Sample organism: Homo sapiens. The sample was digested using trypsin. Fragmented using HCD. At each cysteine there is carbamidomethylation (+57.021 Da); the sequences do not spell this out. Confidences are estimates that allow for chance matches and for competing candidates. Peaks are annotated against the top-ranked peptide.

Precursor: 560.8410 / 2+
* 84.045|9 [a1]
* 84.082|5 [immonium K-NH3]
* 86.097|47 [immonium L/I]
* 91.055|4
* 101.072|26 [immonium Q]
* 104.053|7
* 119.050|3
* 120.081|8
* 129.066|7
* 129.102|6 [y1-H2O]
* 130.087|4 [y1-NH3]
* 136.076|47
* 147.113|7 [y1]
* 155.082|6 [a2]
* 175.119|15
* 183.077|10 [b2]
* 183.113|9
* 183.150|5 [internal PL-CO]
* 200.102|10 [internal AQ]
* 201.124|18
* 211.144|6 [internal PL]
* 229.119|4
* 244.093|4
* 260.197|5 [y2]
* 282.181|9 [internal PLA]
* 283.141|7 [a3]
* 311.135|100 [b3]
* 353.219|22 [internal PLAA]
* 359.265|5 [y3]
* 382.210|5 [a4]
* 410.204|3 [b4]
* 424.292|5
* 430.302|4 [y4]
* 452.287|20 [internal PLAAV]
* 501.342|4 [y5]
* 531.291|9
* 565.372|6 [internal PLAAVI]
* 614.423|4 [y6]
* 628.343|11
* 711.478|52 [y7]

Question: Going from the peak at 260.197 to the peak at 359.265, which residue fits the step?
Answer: The gap equals 99.068 and corresponds to valine (V), which has a residue mass of 99.068.

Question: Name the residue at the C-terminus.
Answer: Lysine, written K.

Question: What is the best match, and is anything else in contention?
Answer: (-17.03)-QAQVPLAAVIK, 0.99

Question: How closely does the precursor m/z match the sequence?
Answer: The deviation from the calculated m/z of 560.8399 is +2.0 ppm.